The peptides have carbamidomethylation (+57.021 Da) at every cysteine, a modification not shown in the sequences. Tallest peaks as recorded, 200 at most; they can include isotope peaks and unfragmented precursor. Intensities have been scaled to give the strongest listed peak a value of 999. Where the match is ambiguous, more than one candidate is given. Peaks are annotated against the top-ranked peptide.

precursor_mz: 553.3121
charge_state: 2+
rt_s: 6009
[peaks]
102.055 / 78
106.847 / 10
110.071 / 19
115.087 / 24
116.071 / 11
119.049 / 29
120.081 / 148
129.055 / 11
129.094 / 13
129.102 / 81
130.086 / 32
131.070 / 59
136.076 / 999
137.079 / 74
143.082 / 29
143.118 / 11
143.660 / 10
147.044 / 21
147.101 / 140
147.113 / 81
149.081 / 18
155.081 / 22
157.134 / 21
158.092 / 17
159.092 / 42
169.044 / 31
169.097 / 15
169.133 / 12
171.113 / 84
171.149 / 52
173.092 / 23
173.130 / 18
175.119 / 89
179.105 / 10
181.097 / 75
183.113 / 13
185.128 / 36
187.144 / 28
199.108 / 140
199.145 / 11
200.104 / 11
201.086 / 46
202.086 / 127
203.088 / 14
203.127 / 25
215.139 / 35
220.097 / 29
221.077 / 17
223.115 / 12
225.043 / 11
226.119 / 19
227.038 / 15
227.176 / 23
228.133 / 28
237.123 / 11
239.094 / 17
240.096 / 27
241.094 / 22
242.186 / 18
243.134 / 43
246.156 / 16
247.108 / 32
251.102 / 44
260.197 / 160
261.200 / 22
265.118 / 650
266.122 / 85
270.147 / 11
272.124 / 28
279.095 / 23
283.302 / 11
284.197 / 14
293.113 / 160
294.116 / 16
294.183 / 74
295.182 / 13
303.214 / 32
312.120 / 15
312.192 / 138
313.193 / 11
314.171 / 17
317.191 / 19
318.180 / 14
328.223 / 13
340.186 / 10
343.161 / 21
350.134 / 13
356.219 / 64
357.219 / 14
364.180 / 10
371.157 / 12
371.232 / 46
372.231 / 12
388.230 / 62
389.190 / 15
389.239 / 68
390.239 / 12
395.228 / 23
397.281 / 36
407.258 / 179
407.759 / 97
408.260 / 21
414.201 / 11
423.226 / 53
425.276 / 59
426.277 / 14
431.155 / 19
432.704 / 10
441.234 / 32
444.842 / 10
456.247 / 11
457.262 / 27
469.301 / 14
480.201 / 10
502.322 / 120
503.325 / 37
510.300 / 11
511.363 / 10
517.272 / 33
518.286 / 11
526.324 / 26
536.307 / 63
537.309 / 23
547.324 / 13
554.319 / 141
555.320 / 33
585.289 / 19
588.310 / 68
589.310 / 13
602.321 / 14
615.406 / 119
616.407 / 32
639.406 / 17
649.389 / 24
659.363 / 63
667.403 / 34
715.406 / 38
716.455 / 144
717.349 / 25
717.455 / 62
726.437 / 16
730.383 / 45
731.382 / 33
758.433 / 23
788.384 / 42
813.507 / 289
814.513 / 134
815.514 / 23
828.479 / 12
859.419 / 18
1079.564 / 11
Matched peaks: 147.113 is y1, 260.197 is y2, 389.239 is y3, 502.322 is y4, 615.406 is y5, 716.455 is y6, 813.507 is y7, 407.258 is y7++, 293.113 is b2, 129.102 is y1-H2O, 130.086 is y1-NH3, 242.186 is y2-H2O, 371.232 is y3-H2O, 265.118 is a2, 171.113 is int. PT-CO, 181.097 is int. PT-H2O, 187.144 is int. TI-CO, 199.108 is int. PT, 215.139 is int. TI, 227.176 is int. IL, 243.134 is int. LE, 294.183 is int. PTI-H2O, 312.192 is int. PTI, 328.223 is int. TIL, 356.219 is int. ILE, 425.276 is int. PTIL, 441.234 is int. EPTI, 457.262 is int. TILE, 469.301 is int. ILEL, 554.319 is int. PTILE, 667.403 is int. PTILEL, 102.055 is Imm-E, 136.076 is Imm-Y, 137.079 is Imm-Y iso1, 261.200 is y2 iso1, 266.122 is a2 iso1, 294.116 is b2 iso1, 313.193 is int. PTI iso1, 357.219 is int. ILE iso1, 390.239 is y3 iso1, 407.759 is y7++ iso1, 408.260 is y7++ iso2, 426.277 is int. PTIL iso1, 503.325 is y4 iso1, 555.320 is int. PTILE iso1, 616.407 is y5 iso1, 717.455 is y6 iso1, 814.513 is y7 iso1, 815.514 is y7 iso2
Peptide matches:
1. YEPTILELK (99%)
Molecular formula: C52H84N10O16 | Share of listed intensity explained: 65% | Bonds covered: 7 of 8 | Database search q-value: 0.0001 | Measured neutral mass: 1104.610 Da | Order not shown by the fragments: Y1-E2
Further peaks fit a co-eluting peptide: LAAEAEAAAAAEAEAAAR (3+), giving 175.119 is y1, 185.128 is b2, 246.156 is y2, 317.191 is y3, 388.230 is y4, 456.247 is b5, 517.272 is y5, 585.289 is b6, 588.310 is y6, 717.349 is y7, 788.384 is y8

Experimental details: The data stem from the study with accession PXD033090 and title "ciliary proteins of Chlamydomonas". Organism: Chlamydomonas reinhardtii. Proteins were proteolysed with trypsin. Recorded with HCD fragmentation (instrument: Q Exactive HF).